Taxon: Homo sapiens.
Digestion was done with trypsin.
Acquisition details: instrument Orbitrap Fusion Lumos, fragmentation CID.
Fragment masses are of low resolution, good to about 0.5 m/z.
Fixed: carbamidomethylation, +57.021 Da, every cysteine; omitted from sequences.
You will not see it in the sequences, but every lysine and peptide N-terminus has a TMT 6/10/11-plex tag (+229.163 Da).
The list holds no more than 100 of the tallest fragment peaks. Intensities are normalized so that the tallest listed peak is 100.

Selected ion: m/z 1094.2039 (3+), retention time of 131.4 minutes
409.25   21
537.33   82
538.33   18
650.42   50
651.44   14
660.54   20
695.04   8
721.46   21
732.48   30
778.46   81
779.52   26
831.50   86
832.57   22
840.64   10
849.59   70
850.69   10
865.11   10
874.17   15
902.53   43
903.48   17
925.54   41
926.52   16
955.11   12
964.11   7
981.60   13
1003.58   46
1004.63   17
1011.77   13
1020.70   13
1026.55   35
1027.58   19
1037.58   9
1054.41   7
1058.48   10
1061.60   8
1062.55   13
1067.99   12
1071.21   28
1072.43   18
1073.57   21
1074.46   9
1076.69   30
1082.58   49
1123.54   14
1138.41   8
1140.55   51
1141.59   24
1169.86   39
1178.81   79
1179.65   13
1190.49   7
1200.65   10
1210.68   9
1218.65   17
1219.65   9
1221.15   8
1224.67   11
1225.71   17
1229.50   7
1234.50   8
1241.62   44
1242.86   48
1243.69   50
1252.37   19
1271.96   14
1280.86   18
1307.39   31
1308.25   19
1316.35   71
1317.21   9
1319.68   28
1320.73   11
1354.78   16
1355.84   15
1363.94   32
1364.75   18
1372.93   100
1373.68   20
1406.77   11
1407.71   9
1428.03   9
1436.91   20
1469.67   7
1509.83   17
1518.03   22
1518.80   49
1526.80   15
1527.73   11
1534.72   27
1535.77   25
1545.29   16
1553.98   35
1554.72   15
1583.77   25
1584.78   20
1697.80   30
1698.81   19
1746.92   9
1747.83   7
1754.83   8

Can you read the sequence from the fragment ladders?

At charge 3+, a precursor m/z of 1094.2039 gives a neutral mass of 3279.590 Da.

y series from the C-terminal end, starting value H2O + H+ (19.018):
y? 409.25: +390.23 = a gap, not read here
y? 537.33: +128.08 = Q
y? 650.42: +113.09 = L/I
y? 721.46: +71.04 = A
y? 778.46: +57.00 = G
y? 925.54: +147.08 = F
y? 1026.55: +101.01 = T
y? 1140.55: +114.00 = N
y? 1241.62: +101.07 = T
y? 1354.78: +113.16 = L/I
y? 1469.67: +114.89 = D
y? 1526.80: +57.13 = G
y? 1583.77: +56.97 = G
y? 1746.92: +163.15 = Y
The gap from the last y ion to the whole peptide (MH+) is 1533.68, which corresponds to a gap, not read here

Reading from the N-terminal end, the b series starts at a proton (1.007):
b? 732.48: +731.47 = a gap, not read here
b? 831.50: +99.02 = V
b? 902.53: +71.03 = A
b? 1003.58: +101.05 = T
b? 1218.65: +215.07 = a mass that would fit N + T, or Q + S
b? 1319.68: +101.03 = T
b? 1406.77: +87.09 = S
b? 1534.72: +127.95 = Q
b? 1697.80: +163.08 = Y
b? 1754.83: +57.03 = G

The steps fix [gap 731.47]VAT[gap 215.07]TSQYGGDLTNTFGALQ[gap 390.23], where a mass stands for residues that they leave open. Leu and Ile weigh the same, so both are written L.

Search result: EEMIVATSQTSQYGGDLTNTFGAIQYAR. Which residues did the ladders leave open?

Gap 731.47 -> [TMT6plex]-EEMI (731.373)
Gap 215.07 -> SQ (215.091)
Gap 390.23 -> YAR (390.202)
Total: 3279.592 Da calculated, 3279.590 Da from the precursor.

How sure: 99%
Identified fragments:
ion	m/z
y3	409.25
y4	537.33
y4 iso1	538.33
y5	650.42
y5 iso1	651.44
y6	721.46
b4	732.48
y7	778.46
y7 iso1	779.52
b5	831.50
b5 iso1	832.57
b13++	849.59
y16++	874.17
b6	902.53
b6 iso1	903.48
y8	925.54
y8 iso1	926.52
b16-H2O++	955.11
b16++	964.11
y18++	981.60
b7	1003.58
b7 iso1	1004.63
b17-H2O++	1011.77
b17++	1020.70
y9	1026.55
y9 iso1	1027.58
b18++	1071.21
y10	1140.55
y10 iso1	1141.59
b20-H2O++	1169.86
b20++	1178.81
y22++	1190.49
b9-H2O	1200.65
b9	1218.65
b9 iso1	1219.65
y11-NH3	1224.67
y23++	1225.71
y11	1241.62
b21++	1252.37
b22++	1280.86
b23-H2O++	1307.39
b23++	1316.35
b10	1319.68
b10 iso1	1320.73
y12	1354.78
y12 iso1	1355.84
b24-H2O++	1363.94
b24++	1372.93
b11	1406.77
b11 iso1	1407.71
b25++	1436.91
y13	1469.67
y14	1526.80
y14 iso1	1527.73
b12	1534.72
b12 iso1	1535.77
b27++	1553.98
y15	1583.77
y15 iso1	1584.78
b13	1697.80
b13 iso1	1698.81
y16	1746.92
y16 iso1	1747.83
b14	1754.83